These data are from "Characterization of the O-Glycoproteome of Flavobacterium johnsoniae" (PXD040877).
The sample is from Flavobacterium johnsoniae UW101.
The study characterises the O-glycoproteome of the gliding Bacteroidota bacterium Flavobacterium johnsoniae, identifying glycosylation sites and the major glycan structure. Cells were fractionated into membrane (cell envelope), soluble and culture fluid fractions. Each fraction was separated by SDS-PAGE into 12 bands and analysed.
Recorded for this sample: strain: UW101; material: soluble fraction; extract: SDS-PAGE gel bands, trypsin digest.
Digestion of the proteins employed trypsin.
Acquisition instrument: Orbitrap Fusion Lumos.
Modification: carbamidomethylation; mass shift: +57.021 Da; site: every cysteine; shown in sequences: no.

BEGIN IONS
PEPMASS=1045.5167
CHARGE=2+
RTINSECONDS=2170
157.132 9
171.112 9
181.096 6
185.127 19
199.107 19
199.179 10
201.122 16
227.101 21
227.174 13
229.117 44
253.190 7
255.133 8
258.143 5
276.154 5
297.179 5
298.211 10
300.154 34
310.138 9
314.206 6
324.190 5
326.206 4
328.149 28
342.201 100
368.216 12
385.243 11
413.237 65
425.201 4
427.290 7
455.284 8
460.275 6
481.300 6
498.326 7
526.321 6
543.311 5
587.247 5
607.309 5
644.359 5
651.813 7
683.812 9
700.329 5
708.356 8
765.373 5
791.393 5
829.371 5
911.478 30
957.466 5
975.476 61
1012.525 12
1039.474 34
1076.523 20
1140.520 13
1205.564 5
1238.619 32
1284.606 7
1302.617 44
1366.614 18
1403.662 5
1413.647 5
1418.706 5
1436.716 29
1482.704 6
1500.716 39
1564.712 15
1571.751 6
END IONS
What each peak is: 342.201 is b3 | 413.237 is internal-DILA | 975.476 is y9-CH4SO | 229.117 is b2 | 1302.617 is y12-CH4SO | 1500.716 is y14-CH4SO | 1039.474 is y9 | 328.149 is internal-TPE | 1076.523 is y10-CH4SO | 1366.614 is y12 | 201.122 is a2 | 1564.712 is y14 | 1140.520 is y10 | 298.211 is internal-ILA | 310.138 is internal-TPE-H2O | 683.812 is y12++ | 708.356 is y6 | 455.284 is b4 | 498.326 is a5 | 427.290 is a4 | 651.813 is y12-CH4SO++ | 314.206 is a3 | 460.275 is y4 | 526.321 is b5 | 1571.751 is y15-CH4SO | 791.393 is y7-CH4SO | 644.359 is y6-CH4SO | 258.143 is y2-H2O | 1403.662 is y13-CH4SO | 543.311 is y5-CH4SO | 1205.564 is y11-CH4SO | 324.190 is b3-H2O | 276.154 is y2 | 607.309 is y5 | 425.201 is internal-PTPE
Proposed peptide: IDILAPTPETPSM[+15.9949]TM[+15.9949]ALEK
Chance of being right: 99%
Modified residues: oxidation on M13 and oxidation on M15 | Elemental formula: C90H152N20O32S2 | Theoretical neutral mass: 2089.0323 Da | Backbone bonds with an ion: 11 of 18 | Protein's organism: Flavobacterium johnsoniae | Precursor neutral mass: 2089.019 Da